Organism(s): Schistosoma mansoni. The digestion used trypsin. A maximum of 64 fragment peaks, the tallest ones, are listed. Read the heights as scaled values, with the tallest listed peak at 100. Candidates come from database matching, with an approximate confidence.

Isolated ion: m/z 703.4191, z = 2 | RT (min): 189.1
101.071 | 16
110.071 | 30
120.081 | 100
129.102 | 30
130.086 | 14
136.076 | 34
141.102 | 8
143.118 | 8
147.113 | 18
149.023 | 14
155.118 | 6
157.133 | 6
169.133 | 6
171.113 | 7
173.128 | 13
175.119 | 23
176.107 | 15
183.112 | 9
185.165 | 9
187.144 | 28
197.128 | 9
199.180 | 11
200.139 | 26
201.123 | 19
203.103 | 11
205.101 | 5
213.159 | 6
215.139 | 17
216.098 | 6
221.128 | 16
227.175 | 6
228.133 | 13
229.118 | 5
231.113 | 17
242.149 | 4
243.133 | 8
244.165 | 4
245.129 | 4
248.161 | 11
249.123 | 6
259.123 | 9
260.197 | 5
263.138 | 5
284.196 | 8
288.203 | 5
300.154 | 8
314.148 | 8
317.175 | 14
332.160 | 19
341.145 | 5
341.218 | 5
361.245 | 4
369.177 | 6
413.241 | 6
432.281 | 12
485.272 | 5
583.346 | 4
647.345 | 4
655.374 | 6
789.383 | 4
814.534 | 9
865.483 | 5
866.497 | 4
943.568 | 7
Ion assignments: [(120.081, "imm F"), (129.102, "y1-18"), (332.160, "b3-18"), (147.113, "y1"), (231.113, "b2-18"), (221.128, "a2"), (130.086, "y1-17"), (432.281, "y4"), (248.161, "y2"), (814.534, "y8"), (284.196, "int GLL"), (300.154, "int IEG"), (249.123, "b2"), (413.241, "int IEGL"), (361.245, "y3")]
Match: FTTIEGLLVAITK [almost certain]
Molecular formula: C66H112N14O19
Share of listed intensity explained: 36%
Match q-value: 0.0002
From protein: Putative zinc finger protein (A0A3Q0KMC4)
Location: 334-346
Species: Schistosoma mansoni